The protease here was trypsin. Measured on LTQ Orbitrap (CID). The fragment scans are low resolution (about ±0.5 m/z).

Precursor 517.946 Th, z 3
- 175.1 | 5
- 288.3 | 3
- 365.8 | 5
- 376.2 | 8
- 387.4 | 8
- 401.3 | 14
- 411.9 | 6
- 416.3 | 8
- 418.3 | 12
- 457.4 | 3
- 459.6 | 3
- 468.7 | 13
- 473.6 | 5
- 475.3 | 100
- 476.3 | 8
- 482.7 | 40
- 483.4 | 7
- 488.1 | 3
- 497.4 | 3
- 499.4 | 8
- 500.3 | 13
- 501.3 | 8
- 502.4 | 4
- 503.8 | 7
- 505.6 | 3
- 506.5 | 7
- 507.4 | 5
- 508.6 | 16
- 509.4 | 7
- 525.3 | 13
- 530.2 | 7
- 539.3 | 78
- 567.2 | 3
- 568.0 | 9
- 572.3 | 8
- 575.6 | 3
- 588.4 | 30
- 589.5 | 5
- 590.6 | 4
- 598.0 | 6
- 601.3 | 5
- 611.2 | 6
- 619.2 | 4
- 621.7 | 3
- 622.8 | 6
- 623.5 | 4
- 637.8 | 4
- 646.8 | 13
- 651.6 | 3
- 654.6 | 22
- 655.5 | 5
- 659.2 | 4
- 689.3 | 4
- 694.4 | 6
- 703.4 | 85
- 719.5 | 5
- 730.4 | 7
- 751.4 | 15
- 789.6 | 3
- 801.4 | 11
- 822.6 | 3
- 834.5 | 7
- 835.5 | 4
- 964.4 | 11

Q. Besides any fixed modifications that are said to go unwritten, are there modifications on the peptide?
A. None to report.

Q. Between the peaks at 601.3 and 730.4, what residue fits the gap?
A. A residue mass of 129.0, that of glutamate (E), matches the observed gap of 129.1.

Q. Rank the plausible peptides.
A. MREIAEAYLGSAIK (0.99)

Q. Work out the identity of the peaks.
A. 288.3: b2+; 376.2: y7++; 401.3: b7++ or y4-NH3+; 411.9: y8++; 418.3: y4+; 475.3: y5+; 482.7: b8++; 539.3: b9++; 568.0: b10++; 588.4: y6+; 589.5: y6+ isotope; 601.3: b5+; 646.8: b12++; 703.4: b13++; 730.4: b6+; 751.4: y7+; 801.4: b7+; 822.6: y8+; 964.4: b8+

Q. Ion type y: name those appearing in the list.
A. y4, y5, y6, y7 and y8.

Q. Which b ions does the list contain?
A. b2, b5, b6, b7, b8, b9, b10, b12 and b13.

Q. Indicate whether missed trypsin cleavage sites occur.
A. Missed cleavages: 1; C-terminal to R2.

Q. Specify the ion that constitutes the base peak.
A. What appears at m/z 475.3 is y5+, namely the last 5 residues (GSAIK), charge 1+.